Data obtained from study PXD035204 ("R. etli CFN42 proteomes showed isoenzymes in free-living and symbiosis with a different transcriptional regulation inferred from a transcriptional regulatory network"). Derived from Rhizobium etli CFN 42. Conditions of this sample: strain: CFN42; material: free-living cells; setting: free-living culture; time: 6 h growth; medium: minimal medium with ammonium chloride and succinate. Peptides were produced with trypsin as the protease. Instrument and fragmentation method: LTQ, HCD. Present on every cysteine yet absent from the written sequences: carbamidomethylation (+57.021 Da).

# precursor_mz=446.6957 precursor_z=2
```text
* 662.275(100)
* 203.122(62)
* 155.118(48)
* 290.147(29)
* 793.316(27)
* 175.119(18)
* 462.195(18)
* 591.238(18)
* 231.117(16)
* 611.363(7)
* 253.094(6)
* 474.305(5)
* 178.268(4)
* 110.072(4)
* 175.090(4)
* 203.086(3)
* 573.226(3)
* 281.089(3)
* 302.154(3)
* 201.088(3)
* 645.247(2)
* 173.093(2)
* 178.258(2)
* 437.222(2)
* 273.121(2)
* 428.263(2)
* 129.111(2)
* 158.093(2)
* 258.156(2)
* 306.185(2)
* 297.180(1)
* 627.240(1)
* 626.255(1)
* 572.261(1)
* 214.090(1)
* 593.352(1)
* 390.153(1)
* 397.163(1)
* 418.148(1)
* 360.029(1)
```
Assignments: 175.119: y1; 290.147: y2; 462.195: y4; 591.238: y5; 662.275: y6; 793.316: y7; 397.163: y7++; 231.117: b2; 302.154: b3; 158.093: y1-NH3; 273.121: y2-NH3; 573.226: y5-H2O; 645.247: y6-NH3; 203.122: a2; 173.093: AE-CO internal; 175.090: MA-CO internal; 201.088: AE internal; 203.086: MA internal
ID: VMAEGDDR (0.99)
Modifications: none; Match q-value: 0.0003; From protein: Phosphoglucosamine mutase (glmM, Q2K4M3); Location: 422-429; Protein's organism: Rhizobium etli